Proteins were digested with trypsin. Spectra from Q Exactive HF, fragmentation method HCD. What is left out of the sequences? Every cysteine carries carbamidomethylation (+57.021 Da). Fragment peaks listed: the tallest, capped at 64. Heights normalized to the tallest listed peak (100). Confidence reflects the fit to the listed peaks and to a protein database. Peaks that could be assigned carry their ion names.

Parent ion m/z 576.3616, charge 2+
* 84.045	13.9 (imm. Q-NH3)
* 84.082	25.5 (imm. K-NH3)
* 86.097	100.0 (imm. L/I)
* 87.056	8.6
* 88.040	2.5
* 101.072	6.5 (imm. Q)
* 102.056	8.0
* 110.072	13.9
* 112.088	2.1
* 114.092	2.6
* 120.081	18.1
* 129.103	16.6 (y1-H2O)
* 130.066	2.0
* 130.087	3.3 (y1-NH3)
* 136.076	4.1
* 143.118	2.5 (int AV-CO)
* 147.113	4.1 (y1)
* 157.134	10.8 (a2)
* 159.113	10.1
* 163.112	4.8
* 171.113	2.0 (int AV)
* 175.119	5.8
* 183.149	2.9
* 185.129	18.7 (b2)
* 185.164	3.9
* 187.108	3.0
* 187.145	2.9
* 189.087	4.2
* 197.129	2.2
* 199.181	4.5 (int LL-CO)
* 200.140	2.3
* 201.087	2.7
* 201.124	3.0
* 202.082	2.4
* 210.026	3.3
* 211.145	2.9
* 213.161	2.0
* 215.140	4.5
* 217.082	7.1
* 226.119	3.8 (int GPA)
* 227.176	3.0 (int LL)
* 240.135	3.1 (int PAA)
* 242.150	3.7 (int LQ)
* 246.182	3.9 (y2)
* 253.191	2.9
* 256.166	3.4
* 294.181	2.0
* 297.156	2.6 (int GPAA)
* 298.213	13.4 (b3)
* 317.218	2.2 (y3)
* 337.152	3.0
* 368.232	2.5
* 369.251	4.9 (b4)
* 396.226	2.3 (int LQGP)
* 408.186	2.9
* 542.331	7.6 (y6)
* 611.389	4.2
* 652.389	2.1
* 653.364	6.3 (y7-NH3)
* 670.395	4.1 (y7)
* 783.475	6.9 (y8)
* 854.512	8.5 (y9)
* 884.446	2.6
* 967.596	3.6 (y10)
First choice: ALLALQGPAAVK
Chance of being right: 99%
Other candidates: n/a
Modified residues: none
Molecular formula: C53H94N14O14
Theoretical neutral mass: 1150.7074 Da
Error: +1.1 ppm
Bond coverage: 8 of 11
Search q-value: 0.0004
Neutral mass: 1150.709 Da